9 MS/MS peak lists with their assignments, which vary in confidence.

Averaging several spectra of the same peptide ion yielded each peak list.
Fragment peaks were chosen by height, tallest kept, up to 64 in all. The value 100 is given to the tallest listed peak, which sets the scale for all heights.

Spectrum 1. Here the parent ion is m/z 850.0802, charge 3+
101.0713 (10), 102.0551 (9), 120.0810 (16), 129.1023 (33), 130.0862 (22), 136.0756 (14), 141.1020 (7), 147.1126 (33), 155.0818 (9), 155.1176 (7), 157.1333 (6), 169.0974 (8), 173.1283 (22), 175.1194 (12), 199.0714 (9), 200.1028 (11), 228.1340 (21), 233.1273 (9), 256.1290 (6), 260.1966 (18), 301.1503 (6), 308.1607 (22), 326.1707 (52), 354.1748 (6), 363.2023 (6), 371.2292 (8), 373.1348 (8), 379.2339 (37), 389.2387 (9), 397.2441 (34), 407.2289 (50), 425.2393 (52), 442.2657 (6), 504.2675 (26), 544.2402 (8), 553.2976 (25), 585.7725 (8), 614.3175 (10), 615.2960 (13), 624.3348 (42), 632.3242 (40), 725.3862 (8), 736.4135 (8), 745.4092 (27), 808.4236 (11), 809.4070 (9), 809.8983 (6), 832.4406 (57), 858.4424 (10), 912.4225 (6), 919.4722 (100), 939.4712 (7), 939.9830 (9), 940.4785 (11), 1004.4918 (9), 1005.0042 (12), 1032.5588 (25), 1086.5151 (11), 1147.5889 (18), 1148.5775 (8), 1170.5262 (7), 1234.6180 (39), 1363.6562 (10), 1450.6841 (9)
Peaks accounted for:
y1 +K 147.11
y2 +I 260.20
y3 +E 389.24
y4 +D 504.27
y5 +Q 632.32
y6 +I 745.41
y7 +S 832.44
y8 +S 919.47
y9 +L 1032.56
y10 +D 1147.59
y11 +S 1234.62
y12 +E 1363.66
y13 +S 1450.68
y17++ 912.42
b3 +E[Glu->pyro-Glu]LT 326.17
b4 +V 425.24
b5 +Q 553.30
b6 +A 624.33
b7 +T 725.39
y1-H2O 129.10
y1-NH3 130.09
y3-H2O 371.23
y5-H2O 614.32
y5-NH3 615.30
b3-H2O 308.16
b4-H2O 407.23
b8-H2O 808.42
b8-NH3 809.41
a4 397.24
int. QA 200.10
int. VQ 228.13
int. QAT 301.15
int. QDE 373.13
int. LTVQ 442.27
imm Q 101.07
imm E 102.06
y10 isotope 1148.58
Match: E[Glu->pyro-Glu]LTVQATTGTNSESDLSSIQDEIK (prob. 99%)
Modifications: cyclisation to pyroglutamate on E1 | Theoretical neutral mass: 2547.2188 Da | Organism: Escherichia coli

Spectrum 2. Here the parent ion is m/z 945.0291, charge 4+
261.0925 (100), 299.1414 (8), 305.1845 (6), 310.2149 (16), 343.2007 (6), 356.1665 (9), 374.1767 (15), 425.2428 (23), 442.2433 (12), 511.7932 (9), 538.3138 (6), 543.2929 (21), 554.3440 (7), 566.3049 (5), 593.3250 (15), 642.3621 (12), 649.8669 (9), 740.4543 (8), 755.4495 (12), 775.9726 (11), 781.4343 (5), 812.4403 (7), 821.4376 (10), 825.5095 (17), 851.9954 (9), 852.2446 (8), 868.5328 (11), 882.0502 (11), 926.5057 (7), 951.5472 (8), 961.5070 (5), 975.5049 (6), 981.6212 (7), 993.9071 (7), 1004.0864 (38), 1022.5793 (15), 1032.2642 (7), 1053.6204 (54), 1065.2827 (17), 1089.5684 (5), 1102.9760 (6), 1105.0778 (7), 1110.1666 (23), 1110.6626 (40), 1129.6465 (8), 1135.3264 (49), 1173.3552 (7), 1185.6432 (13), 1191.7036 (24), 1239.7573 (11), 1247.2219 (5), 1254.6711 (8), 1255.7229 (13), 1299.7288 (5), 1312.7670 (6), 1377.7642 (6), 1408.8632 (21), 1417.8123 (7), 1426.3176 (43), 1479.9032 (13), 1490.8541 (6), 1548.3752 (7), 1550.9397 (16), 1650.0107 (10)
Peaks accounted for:
y3 +ASK 305.18
y4 +H 442.24
y5 +T 543.29
y6 +V 642.36
y7 +L 755.45
y8 +L 868.53
y9 +I 981.62
y10 +E 1110.66
y13 +GIK 1408.86
y14 +A 1479.90
y14++ 740.45
y15 +A 1550.94
y15++ 775.97
y16 +V 1650.01
y16++ 825.51
y17++ +I 882.05
y19++ +DE 1004.09
y20++ +V 1053.62
y21++ +I 1110.17
y22++ +Y 1191.70
y23++ +Q 1255.72
y26++ +PMI 1426.32
y27+++ +K 993.91
y29+++ +VD 1065.28
y30+++ +I 1102.98
y31+++ +P 1135.33
b2 +EM 261.09
b3 +L 374.18
b8 926.51
y23-NH3++ 1247.22
y26-NH3++ 1417.81
b3-H2O 356.17
b5-H2O 566.30
int. PIV 310.21
int. VDK 343.20
int. PIVD 425.24
Match: EMLPIVDKPMIQYIVDEIVAAGIKEILLVTHASK (prob. 99%)
Modifications: none | Theoretical neutral mass: 3776.0872 Da | Organism: Escherichia coli

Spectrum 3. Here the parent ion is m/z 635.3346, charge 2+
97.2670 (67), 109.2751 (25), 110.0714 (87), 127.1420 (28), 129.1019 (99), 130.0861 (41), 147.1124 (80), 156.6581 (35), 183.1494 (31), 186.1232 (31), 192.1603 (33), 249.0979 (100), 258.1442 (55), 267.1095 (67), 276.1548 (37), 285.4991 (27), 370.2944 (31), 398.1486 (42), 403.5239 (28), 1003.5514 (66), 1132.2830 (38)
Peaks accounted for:
y1 +K 147.11
y2 +E 276.15
y8 1003.55
b2 +EH 267.11
b3 +M 398.15
y1-H2O 129.10
y1-NH3 130.09
y2-H2O 258.14
b2-H2O 249.10
imm H 110.07
Match: EHMLQQKVEK (prob. 90%)
Modifications: none | Theoretical neutral mass: 1268.6547 Da | Organism: Escherichia coli

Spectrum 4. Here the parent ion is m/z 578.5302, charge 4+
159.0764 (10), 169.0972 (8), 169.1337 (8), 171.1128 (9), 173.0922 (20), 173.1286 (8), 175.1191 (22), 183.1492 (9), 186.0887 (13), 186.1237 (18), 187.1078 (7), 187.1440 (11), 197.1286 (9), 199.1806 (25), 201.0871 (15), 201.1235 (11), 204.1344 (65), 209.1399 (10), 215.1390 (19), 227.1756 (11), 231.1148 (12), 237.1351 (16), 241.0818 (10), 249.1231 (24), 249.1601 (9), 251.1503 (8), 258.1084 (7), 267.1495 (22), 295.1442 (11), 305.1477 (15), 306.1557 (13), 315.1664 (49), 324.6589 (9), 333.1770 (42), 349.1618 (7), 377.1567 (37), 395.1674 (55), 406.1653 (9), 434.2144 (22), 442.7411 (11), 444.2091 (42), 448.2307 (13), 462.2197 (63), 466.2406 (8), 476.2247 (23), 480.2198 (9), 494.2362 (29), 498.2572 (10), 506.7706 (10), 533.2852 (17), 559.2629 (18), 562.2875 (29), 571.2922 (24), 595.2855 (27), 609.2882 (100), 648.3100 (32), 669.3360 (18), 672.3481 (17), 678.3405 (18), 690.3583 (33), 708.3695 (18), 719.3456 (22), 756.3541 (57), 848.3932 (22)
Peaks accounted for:
y2 +GK 204.13
y3 +E 333.18
y4 +E 462.22
y5 +F 609.29
y5++ 305.15
y6 +F 756.35
b2 +EQ 258.11
b3 +H 395.17
b4 +V 494.24
b5 +T 595.29
b6 +I 708.37
b10++ 571.29
b12++ +VN[Deamidated] 678.34
y2-H2O 186.12
y2-NH3 187.11
y3-H2O 315.17
y4-H2O 444.21
b2-NH3 241.08
b3-H2O 377.16
b6-H2O 690.36
b9-H2O++ 498.26
b10-H2O++ 562.29
b12-H2O++ 669.34
a4 466.24
int. PA 169.10
int. AE-CO 173.09
int. VT-CO 173.13
int. TI-CO 187.14
int. TI-H2O 197.13
int. AE 201.09
int. VT 201.12
int. HV-CO 209.14
int. TI 215.14
int. HV 237.14
int. FF-CO 267.15
int. FF 295.14
int. PAH 306.16
int. FEE 406.17
int. PAHQ 434.21
int. HQVN[Deamidated] 480.22
int. PAHQV 533.29
int. PAHQVN[Deamidated] 648.31
Match: EQHVTIPAHQVN[Deamidated]AEFFEEGK (prob. 99%)
Modifications: deamidation on N12 | Theoretical neutral mass: 2310.0917 Da | Organism: Escherichia coli

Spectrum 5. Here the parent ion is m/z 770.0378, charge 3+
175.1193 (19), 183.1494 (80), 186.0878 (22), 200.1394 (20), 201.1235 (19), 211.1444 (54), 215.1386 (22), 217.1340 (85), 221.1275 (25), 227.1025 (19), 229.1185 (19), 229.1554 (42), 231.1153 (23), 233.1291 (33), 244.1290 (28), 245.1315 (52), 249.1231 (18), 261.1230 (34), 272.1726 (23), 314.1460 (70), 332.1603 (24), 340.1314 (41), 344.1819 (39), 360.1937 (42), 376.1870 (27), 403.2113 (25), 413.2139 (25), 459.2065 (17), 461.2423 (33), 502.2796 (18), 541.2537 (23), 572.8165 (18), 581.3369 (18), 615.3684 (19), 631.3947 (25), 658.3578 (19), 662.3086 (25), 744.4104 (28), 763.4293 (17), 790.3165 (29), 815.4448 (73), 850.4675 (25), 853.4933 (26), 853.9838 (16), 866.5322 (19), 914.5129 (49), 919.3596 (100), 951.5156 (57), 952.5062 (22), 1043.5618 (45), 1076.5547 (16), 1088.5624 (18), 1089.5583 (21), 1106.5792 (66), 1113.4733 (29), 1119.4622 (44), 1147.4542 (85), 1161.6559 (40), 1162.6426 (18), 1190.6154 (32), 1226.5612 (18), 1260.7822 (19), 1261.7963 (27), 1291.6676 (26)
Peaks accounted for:
y7 763.43
y8 +S 850.47
y9 +T 951.52
y11 +PL 1161.66
y11++ 581.34
b6 790.32
b7 +E 919.36
b9 +PM 1147.45
y11-NH3++ 572.82
a9 1119.46
y9 isotope 952.51
y11 isotope 1162.64
Match: E[Glu->pyro-Glu]MFREDEPMPLTSGEFAVLK (prob. 90%)
Modifications: cyclisation to pyroglutamate on E1 | Theoretical neutral mass: 2307.0915 Da | Organism: Escherichia coli

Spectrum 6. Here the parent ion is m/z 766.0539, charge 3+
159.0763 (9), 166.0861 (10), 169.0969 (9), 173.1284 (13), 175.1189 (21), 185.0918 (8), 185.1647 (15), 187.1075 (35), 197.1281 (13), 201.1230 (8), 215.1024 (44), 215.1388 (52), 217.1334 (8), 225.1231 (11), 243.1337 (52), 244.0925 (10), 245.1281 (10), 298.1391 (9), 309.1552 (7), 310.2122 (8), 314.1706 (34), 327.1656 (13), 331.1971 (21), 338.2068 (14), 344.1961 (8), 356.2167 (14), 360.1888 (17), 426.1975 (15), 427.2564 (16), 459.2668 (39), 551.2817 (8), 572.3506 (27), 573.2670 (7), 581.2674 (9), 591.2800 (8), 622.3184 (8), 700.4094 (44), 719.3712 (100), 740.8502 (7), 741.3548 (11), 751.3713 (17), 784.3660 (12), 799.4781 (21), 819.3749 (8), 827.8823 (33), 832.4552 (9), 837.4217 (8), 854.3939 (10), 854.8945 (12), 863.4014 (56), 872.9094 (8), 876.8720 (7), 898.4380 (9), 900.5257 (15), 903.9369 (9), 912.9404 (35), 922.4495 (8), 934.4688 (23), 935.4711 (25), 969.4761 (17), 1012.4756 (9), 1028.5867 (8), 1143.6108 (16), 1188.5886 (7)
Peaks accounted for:
y4 551.28
y5 +A 622.32
y6 +P 719.37
y6++ 360.19
y7 +I 832.46
b2 +DV 215.10
b3 +V 314.17
b4 +L 427.26
y11-H3PO4 1188.59
y14-NH3++ 784.37
a2 187.11
int. DAG 244.09
int. PAE 298.14
int. PAEQ 426.20
int. PAEQF 573.27
Match: DVVLVDAGLKSES[Phospho]AIPAEQFK (prob. 65%); DVVLVDAGLKS[Phospho]ESAIPAEQFK (prob. 25%)
Organism: Escherichia coli

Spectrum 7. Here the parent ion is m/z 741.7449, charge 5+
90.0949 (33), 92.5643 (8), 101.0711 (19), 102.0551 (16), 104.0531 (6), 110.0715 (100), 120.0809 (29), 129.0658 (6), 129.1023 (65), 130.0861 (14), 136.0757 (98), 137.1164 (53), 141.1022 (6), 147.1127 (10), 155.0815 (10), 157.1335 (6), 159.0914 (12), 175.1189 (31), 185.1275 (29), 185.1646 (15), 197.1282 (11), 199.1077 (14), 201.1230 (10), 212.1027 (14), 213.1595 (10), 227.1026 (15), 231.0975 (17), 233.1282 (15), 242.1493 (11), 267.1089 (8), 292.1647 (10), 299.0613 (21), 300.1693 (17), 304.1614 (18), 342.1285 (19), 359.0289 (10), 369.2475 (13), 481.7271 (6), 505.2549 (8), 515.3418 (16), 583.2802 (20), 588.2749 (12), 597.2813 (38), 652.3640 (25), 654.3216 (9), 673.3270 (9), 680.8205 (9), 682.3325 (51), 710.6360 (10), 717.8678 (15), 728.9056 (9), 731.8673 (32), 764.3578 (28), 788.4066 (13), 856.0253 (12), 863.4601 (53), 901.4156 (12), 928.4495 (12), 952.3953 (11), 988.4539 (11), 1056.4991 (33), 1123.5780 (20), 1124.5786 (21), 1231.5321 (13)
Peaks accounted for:
y1 +R 175.12
y2 +E 304.16
y6 764.36
y7 +H 901.42
y8 +S 988.45
y10 +DQ 1231.53
y15++ 952.40
y17+++ +PE 710.64
b9 1056.50
b10++ +H 597.28
b12++ +IG 682.33
b13++ +V 731.87
b14++ +I 788.41
b10-H2O++ 588.27
b12-H2O++ 673.33
a1 102.06
int. VI-CO 185.16
int. PE-CO 199.11
int. LS 201.12
int. VI 213.16
int. PE 227.10
int. EH 267.11
int. YK 292.16
int. PED 342.13
imm Q 101.07
imm M 104.05
imm H 110.07
imm Y 136.08
Match: ELREQVGDEHIGVIPEDCYYKDQSHLSMEER (prob. 90%)
Modifications: none | Theoretical neutral mass: 3703.6883 Da | Organism: Escherichia coli

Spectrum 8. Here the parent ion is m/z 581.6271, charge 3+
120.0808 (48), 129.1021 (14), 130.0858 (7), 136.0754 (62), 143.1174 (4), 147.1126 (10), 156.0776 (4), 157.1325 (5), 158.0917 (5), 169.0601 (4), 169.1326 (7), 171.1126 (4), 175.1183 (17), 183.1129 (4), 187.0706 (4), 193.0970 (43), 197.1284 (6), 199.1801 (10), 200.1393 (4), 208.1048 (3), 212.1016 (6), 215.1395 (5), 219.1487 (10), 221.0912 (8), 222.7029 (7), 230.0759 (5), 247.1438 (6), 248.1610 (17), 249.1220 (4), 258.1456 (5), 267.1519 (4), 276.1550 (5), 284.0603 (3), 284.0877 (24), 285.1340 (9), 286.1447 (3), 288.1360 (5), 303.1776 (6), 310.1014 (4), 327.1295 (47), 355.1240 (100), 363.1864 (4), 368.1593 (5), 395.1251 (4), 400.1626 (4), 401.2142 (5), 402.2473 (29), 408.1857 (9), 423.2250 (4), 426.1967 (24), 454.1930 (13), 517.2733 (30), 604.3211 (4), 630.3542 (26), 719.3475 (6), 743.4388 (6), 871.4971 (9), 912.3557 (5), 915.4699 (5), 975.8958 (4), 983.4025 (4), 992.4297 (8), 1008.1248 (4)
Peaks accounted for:
y1 +R 175.12
y4 +AGV 402.25
y5 +D 517.27
y6 +I 630.35
y7 +L 743.44
y9 +GA 871.50
b2 +DN 230.08
y1-NH3 158.09
b10-NH3 983.40
Match: DNDQTANLGALIDAGVR (prob. 90%)
Modifications: none | Theoretical neutral mass: 1741.8595 Da | Organism: Escherichia coli

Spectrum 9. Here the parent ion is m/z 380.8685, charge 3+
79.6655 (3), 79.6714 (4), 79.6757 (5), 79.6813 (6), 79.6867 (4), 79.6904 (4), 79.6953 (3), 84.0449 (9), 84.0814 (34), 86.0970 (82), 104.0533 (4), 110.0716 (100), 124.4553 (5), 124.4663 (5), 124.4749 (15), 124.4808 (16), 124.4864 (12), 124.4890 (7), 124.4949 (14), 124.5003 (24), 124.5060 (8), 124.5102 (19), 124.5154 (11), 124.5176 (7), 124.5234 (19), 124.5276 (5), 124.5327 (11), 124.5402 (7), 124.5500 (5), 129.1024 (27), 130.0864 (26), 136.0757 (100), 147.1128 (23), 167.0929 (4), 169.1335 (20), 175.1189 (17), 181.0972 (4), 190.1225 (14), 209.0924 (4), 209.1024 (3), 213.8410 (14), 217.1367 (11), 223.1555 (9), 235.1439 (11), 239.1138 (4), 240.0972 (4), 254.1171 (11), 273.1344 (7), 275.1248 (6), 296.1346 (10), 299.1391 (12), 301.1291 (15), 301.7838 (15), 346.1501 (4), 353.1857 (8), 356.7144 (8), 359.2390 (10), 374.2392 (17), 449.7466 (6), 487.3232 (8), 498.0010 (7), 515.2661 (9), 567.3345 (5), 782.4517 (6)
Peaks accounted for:
y1 +R 175.12
y3 +AL 359.24
b2 +E[Glu->pyro-Glu]P 209.09
b3 +H 346.15
a1 84.04
a2 181.10
imm L/I 86.10
imm H 110.07
Match: E[Glu->pyro-Glu]PHAEVHALR (prob. 99%)
Modifications: cyclisation to pyroglutamate on E1 | Theoretical neutral mass: 1139.5836 Da | Organism: Escherichia coli

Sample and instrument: Species of origin: Escherichia coli. The data were collected using HCD fragmentation.